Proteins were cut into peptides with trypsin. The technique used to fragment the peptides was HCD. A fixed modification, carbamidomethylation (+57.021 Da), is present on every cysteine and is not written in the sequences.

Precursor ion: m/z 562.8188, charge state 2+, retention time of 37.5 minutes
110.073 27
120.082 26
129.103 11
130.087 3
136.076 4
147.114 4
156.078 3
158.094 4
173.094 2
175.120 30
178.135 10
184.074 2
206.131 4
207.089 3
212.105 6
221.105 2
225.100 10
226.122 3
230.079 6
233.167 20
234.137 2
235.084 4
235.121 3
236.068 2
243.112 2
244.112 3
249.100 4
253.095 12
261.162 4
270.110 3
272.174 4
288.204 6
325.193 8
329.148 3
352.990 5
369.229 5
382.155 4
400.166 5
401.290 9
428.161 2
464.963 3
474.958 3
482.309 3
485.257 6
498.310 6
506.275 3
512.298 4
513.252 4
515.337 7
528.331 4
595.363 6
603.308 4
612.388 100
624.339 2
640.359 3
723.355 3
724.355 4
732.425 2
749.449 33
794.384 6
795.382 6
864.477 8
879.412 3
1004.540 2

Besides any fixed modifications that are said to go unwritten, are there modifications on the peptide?
Yes, it has deamidation on N3.

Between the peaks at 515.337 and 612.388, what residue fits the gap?
It works out to 97.051, which fits proline (P) (residue mass 97.053).

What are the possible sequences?
LFN(deam)HPNILR
P(correct): 99%

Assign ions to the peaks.
y1+ +R 175.120; y2+ +L 288.204; y3+ +I 401.290; y4+ +N 515.337; y5+ +P 612.388; y6+ +H 749.449; y7+ +N(deam) 864.477; y8++ +F 506.275; b2+ +LF 261.162; b4+ +N(deam)H 513.252; b6+ +PN 724.355; y1-NH3+ 158.094; y4-NH3+ 498.310; y5-NH3+ 595.363; y6-NH3+ 732.425; a2+ 233.167; a4+ 485.257; int PN 212.105; int N(deam)H-CO 225.100; int HP 235.121; int N(deam)H 253.095; int FN(deam)H 400.166; imm(H) 110.073; imm(F) 120.082

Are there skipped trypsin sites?
No missed sites.